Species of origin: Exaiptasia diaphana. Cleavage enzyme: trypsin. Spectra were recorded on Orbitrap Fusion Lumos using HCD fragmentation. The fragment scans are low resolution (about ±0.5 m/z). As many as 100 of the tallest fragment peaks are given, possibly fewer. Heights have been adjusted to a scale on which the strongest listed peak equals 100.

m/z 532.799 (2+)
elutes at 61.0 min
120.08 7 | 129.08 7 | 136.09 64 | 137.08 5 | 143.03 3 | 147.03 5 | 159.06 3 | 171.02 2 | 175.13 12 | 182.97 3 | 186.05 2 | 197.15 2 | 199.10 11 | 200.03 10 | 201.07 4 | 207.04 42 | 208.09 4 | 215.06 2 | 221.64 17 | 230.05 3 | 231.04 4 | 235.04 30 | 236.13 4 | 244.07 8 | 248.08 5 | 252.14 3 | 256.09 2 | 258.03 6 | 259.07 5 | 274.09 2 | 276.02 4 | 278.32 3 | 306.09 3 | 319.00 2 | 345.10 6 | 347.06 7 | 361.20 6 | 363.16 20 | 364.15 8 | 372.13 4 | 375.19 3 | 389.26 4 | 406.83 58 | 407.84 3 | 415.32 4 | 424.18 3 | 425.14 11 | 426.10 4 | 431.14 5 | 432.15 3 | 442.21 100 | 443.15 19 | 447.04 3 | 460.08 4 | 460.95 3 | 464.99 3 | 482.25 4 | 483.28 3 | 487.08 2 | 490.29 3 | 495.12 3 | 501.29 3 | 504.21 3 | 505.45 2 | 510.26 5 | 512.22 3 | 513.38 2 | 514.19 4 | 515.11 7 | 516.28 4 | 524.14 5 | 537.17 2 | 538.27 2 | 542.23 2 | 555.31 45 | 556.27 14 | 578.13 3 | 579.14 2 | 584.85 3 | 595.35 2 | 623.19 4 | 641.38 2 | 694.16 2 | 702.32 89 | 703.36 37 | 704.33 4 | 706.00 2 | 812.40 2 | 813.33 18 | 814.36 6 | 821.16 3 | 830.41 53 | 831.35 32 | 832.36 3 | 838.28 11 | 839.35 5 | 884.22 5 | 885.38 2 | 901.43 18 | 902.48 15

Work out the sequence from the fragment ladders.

The precursor m/z of 532.799 at charge 2+ translates to a neutral mass of 1063.583 Da.

y ions in order from the C-terminus, measured from water plus a proton (19.018):
y1 175.13: +156.11 = R
y 442.21: +267.08 = a gap, not read here
y 555.31: +113.10 = L/I
y 702.32: +147.01 = F
y 830.41: +128.09 = K/Q
y 901.43: +71.02 = A
Interval from the last y ion to the full peptide (MH+): 163.16 = Y

From a start of one proton (1.007), the b ions read from the N-terminal end:
b2 235.04: +234.03 = a gap, perhaps A + Y, or F + S, or H + P, or M(+15.99) + S
b3 363.16: +128.12 = K/Q
b4 510.26: +147.10 = F
b5 623.19: +112.93 = L/I

Partial sequence: YA(K/Q)FL{267.08}R. L stands for leucine or isoleucine, which have the same mass.

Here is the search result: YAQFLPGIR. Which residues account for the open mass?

267.08: PGI, 267.158 by calculation
Peptide mass: 1063.581 Da (calculated).

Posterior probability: 99%
Labelled peaks: 442.21 [y4]; 702.32 [y6]; 830.41 [y7]; 555.31 [y5]; 207.04 [a2]; 703.36 [y6 iso1]; 831.35 [y7 iso1]; 235.04 [b2]; 363.16 [b3]; 443.15 [y4 iso1]; 813.33 [y7-NH3]; 901.43 [y8]; 221.64 [y4²⁺]; 556.27 [y5 iso1]; 175.13 [y1]; 425.14 [y4-NH3]; 120.08 [immonium F]; 814.36 [y7-NH3 iso1]; 510.26 [b4]; 623.19 [b5]; 426.10 [y4-NH3 iso1]